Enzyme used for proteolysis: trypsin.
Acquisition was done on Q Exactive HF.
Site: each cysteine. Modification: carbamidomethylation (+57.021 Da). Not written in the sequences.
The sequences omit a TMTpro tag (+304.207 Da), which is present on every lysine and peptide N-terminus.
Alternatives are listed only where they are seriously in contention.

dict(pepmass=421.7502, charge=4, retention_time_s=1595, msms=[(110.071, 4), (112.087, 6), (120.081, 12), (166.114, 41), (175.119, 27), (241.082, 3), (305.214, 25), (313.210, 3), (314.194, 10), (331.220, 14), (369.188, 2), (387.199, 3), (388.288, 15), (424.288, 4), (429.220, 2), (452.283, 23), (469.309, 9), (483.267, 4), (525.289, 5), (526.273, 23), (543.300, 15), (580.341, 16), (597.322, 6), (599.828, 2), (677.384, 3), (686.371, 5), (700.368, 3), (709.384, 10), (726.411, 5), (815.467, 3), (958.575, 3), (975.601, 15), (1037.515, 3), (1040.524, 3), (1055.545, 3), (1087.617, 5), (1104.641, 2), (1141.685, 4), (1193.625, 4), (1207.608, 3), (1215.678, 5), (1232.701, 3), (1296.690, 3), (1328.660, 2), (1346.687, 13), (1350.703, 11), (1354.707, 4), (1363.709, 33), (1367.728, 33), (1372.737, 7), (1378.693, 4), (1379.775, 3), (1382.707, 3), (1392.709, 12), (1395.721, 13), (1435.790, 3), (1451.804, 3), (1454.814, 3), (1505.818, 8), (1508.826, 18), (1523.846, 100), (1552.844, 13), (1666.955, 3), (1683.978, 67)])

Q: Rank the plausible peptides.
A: FQEKPDRR, near certain, 99%

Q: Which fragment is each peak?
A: 112.087 imm R-NH3 | 120.081 imm F | 166.114 y2++ | 175.119 y1 | 305.214 cleaved tag | 313.210 y2-H2O | 314.194 y2-NH3 | 331.220 y2 | 369.188 internal PDR | 424.288 a1 | 429.220 y3-NH3 | 452.283 b1 | 525.289 y4-H2O | 526.273 y4-NH3 | 543.300 y4 | 580.341 b2 | 677.384 b6++ | 709.384 b3 | 958.575 y5-NH3 | 975.601 y5 | 1087.617 y6-NH3 | 1104.641 y6 | 1141.685 b4 | 1215.678 y7-NH3 | 1232.701 y7 | 1683.978 p